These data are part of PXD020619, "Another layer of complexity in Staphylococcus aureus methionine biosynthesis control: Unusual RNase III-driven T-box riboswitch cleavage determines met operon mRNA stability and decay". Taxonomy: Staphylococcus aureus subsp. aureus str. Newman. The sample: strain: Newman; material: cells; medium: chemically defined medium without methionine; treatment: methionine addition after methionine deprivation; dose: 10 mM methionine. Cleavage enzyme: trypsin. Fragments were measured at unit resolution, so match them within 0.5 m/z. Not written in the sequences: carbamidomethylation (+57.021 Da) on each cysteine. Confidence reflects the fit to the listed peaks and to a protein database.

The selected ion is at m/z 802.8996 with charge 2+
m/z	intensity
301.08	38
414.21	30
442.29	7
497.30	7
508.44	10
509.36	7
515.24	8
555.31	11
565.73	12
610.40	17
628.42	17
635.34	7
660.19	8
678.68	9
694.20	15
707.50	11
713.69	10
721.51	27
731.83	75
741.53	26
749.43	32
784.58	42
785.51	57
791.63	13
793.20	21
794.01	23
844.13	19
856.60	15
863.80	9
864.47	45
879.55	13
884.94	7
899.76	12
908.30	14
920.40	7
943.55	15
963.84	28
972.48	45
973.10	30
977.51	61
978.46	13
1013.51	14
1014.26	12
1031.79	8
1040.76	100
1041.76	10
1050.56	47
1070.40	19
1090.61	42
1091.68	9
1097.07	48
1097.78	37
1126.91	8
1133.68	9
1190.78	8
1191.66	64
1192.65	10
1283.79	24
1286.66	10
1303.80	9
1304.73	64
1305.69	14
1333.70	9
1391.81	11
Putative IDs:
  YHLTLLDNYAESR(+10): near certain
Modified residues: a heavy SILAC label on R13; Elemental formula: C65[13C]6H107N15[15N]4O23; Calculated mass: 1603.7870 Da; Error: -1.5 ppm; Explained intensity: 40%; Stretches of unproven order: A10-E11, S12-R13
Peak annotations:
301.08	38	b2
414.21	30	b3
442.29	7	?
497.30	7	b4-H2O
508.44	10	?
509.36	7	?
515.24	8	b4
555.31	11	?
565.73	12	?
610.40	17	b5-H2O
628.42	17	b5
635.34	7	y5
660.19	8	?
678.68	9	?
694.20	15	?
707.50	11	?
713.69	10	?
721.51	27	y12(2+)
731.83	75	?
741.53	26	b6
749.43	32	y6
784.58	42	?
785.51	57	?
791.63	13	?
793.20	21	?
794.01	23	precursor-H2O(2+)
844.13	19	?
856.60	15	b7
863.80	9	?
864.47	45	y7
879.55	13	?
884.94	7	?
899.76	12	?
908.30	14	?
920.40	7	?
943.55	15	?
963.84	28	?
972.48	45	?
973.10	30	?
977.51	61	y8
978.46	13	y8 iso1
1013.51	14	?
1014.26	12	?
1031.79	8	?
1040.76	100	?
1041.76	10	?
1050.56	47	?
1070.40	19	?
1090.61	42	y9
1091.68	9	y9 iso1
1097.07	48	?
1097.78	37	?
1126.91	8	?
1133.68	9	b9
1190.78	8	?
1191.66	64	y10
1192.65	10	y10 iso1
1283.79	24	?
1286.66	10	?
1303.80	9	?
1304.73	64	y11
1305.69	14	y11 iso1
1333.70	9	b11
1391.81	11	?